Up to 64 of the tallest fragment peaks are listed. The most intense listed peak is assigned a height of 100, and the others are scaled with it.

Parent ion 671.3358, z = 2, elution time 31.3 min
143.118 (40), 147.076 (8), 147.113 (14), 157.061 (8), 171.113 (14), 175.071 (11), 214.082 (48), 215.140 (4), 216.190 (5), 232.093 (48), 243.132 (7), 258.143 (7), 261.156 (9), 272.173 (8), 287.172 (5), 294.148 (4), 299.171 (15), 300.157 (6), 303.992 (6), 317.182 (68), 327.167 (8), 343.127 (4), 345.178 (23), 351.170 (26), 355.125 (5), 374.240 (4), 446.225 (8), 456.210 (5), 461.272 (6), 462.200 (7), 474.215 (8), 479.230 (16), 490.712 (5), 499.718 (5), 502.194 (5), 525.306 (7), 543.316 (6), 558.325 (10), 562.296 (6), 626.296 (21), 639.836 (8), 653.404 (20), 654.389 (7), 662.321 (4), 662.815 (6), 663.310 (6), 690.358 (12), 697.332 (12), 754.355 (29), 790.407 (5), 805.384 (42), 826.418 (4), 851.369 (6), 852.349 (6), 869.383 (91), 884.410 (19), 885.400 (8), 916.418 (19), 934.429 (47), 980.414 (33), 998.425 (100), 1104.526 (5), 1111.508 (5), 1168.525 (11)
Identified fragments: 147.113 y(1) +K, 884.410 y(8), 171.113 b(2) +IG, 258.143 b(3) +S, 345.178 b(4) +S, 327.167 b(4)-H2O, 143.118 a(2), 317.182 a(4)
Candidates:
* IGSSLPQDNDAPK	90%
Mods: none; Formula: C56H92N16O22; Calculated mass: 1340.6572 Da; Mass error: -0.1 ppm; Explained intensity: 19%; Cleavages seen: 5 of 12; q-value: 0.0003; Protein's organism: Bos taurus; Precursor neutral mass: 1340.657 Da
Further peaks fit a co-eluting peptide: SSGIENGAFQGM(+15.99)K, 2+, precursor 671.31. Ions: 175.071 b(2), 232.093 b(3), 294.148 y(2), 351.170 y(3), 479.230 y(4), 626.296 y(5), 697.332 y(6), 754.355 y(7)

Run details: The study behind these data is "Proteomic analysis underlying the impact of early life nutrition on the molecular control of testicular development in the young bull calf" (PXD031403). Source organism: Bos taurus. Conditions of this sample: material: testes parenchyma. Digestion: trypsin. Data were collected with HCD fragmentation on Q Exactive.